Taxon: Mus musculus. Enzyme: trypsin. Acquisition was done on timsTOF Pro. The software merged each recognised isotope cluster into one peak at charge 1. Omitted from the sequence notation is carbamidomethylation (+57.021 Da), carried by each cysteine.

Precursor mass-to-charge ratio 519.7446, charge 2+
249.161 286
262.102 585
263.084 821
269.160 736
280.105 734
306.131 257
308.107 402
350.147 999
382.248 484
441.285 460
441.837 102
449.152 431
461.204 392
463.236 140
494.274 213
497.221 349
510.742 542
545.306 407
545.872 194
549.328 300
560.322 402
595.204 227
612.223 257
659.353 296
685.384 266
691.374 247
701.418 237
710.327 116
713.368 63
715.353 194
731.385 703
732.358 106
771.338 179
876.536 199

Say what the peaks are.
- 269.160: y2
- 382.248: y3
- 545.306: y4
- 731.385: y5
- 308.107: b2
- 510.742: precursor-H2O++
- 463.236: int WYL

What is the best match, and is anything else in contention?
CFWYLLH (0.95)

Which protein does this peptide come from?
Alpha-1-antitrypsin 1-6 (Serpina1f, Q9DCQ7), residues 113 to 119.